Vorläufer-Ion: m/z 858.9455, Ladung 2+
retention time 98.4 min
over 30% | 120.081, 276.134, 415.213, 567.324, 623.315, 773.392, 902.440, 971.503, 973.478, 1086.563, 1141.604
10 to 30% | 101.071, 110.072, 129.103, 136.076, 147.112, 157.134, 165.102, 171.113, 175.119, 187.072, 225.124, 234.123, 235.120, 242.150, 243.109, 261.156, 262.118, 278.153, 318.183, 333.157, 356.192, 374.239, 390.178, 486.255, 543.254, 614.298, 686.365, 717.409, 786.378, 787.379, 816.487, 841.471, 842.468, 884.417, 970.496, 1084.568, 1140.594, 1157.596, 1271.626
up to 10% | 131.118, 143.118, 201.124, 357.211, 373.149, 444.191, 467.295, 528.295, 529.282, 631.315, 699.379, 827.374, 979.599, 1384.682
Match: GLFQNAIAESGTLHMK
Confidence: probable
Modified residues: none
Elemental formula: C75H121N21O23S
Calculated monoisotopic mass: 1715.8665 Da
Precursor error: +5.8 ppm
Matched intensity: 49%
Residues the ladder does not order: G1-L2, G11-T12
What each peak is:
imm. Q: 101.07
imm. H: 110.07
imm. F: 120.08
y(1)-H2O: 129.10
a(2): 143.12
y(1): 147.11
b(2): 171.11
int QN: 243.11
int FQ: 276.13
y(2): 278.15
b(3): 318.18
int FQN: 390.18
y(3): 415.21
y(4): 528.30
b(5)-NH3: 543.25
b(6)-NH3: 614.30
b(6): 631.32
y(6): 686.37
y(7): 773.39
y(8)-H2O: 884.42
y(8): 902.44
y(9): 973.48
y(10): 1086.56
y(11): 1157.60
y(12): 1271.63

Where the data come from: The sample was prepared from Dreissena rostriformis bugensis. Experimental condition: material: digestive gland. Digestion enzyme: trypsin. For these measurements the instrument was Q Exactive HF-X.